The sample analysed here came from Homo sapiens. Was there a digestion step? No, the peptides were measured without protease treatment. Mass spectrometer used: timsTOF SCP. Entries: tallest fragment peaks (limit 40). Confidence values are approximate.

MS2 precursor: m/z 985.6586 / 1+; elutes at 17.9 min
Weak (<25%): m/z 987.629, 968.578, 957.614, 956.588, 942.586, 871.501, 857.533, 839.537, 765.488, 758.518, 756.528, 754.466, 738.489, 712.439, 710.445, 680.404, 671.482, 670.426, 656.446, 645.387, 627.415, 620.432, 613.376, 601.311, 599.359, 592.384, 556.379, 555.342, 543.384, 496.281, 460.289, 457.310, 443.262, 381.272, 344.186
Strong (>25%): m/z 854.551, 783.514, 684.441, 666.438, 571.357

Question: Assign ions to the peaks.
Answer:
543.384 y5
671.482 y6
758.518 y7
443.262 b4
571.357 b5
684.441 b6
783.514 b7
854.551 b8
666.438 b6-H2O
765.488 b7-H2O
656.446 a6
457.310 SKKI internal

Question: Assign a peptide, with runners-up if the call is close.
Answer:
#1 VQSKKIVAI: 0.99